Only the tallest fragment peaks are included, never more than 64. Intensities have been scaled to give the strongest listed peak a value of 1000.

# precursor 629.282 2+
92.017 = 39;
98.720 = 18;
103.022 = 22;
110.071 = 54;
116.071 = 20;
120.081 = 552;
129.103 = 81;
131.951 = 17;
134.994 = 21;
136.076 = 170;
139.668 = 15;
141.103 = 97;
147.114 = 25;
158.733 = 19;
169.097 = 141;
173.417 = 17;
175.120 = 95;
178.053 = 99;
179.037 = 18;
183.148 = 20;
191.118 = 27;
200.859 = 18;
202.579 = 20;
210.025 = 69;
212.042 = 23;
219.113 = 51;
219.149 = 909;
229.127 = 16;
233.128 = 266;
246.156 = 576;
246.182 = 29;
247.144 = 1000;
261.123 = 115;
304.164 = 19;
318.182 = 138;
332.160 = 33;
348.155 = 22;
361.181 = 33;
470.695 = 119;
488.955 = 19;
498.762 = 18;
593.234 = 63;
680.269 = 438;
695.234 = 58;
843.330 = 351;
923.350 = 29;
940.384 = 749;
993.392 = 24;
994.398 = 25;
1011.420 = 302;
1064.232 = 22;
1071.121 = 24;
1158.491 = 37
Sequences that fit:
#1 VFAPYSCEDAR [99%]
Mods: none | Molecular formula: C55H80N14O18S | Theoretical neutral mass: 1256.5496 Da | Cleavages seen: 9 of 10 | Source protein: Pyruvate dehydrogenase E1 component subunit beta (LtaPh_2518000, A0A640KP99) | Organism: Leishmania tarentolae | Precursor neutral mass: 1256.549 Da | Stretches of unproven order: C7-E8
Labelled peaks: F immonium = 120.081, Y immonium = 136.076, AP-CO internal = 141.103, AP internal = 169.097, y1 = 175.120, FA-CO internal = 191.118, FA internal = 219.113, a2 = 219.149, y2-NH3 = 229.127, PY-CO internal = 233.128, y2 = 246.156, b2 = 247.144, PY internal = 261.123, b3 = 318.182, APY internal = 332.160, PYS internal = 348.155, y3 = 361.181, y8++ = 470.695, y5 = 593.234, y6 = 680.269, PYSCED internal = 695.234, y7 = 843.330, y8-NH3 = 923.350, y8 = 940.384, b9-H2O = 994.398, y9 = 1011.420, y10 = 1158.491

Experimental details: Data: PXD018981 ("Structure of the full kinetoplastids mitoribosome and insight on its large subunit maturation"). The study's record names Leishmania tarentolae and Trypanosoma cruzi cruzi. Protease: trypsin. Source instrument: Q Exactive.